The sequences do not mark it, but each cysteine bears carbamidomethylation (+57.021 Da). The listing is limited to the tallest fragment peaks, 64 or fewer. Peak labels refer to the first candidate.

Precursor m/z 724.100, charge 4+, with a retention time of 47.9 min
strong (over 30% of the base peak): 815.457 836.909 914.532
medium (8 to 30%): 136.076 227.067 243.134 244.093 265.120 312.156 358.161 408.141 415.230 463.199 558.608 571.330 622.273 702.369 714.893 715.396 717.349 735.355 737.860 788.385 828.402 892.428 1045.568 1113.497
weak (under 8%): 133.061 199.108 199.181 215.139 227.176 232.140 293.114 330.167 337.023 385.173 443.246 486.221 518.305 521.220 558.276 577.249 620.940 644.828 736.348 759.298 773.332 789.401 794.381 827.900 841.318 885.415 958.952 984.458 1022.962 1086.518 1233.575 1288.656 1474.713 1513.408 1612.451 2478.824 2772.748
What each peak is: y4 at 415.230 | y5 at 571.330 | y6 at 702.369 | y7 at 815.457 | y8 at 914.532 | y9 at 1045.568 | y11 at 1288.656 | y11++ at 644.828 | y13 at 1474.713 | y13++ at 737.860 | y14++ at 788.385 | y15++ at 836.909 | y15+++ at 558.276 | b2 at 293.114 | b3 at 408.141 | b5 at 622.273 | b6 at 735.355 | y15-H2O++ at 827.900 | y15-NH3++ at 828.402 | y16-NH3++ at 892.428 | b6-H2O at 717.349 | a2 at 265.120 | internal PT at 199.108 | internal LL-CO at 199.181 | internal TL at 215.139 | internal LL at 227.176 | internal LE at 243.134 | internal DQ at 244.093 | internal DTL-H2O at 312.156 | internal DTL at 330.167 | internal LED at 358.161 | internal PTGE at 385.173 | internal DTLL at 443.246 | internal LEDQ at 486.221 | imm Y at 136.076 | y15+++ isotope at 558.608
Matches:
1. YEDTLLLEDQPTGENEMVIMRPGNK via the M+1 peak, 0.85
Chemical formula: C123H198N32O44S2
Calculated mass: 2891.3681 Da
From protein: Thioredoxin-interacting protein (TXNIP, Q9H3M7)
Organism: Homo sapiens
Observed mass: 2892.371 Da (M+1 peak)

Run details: Species of origin: Homo sapiens. Peptides were generated by digestion with trypsin. Fragment ions were generated by HCD.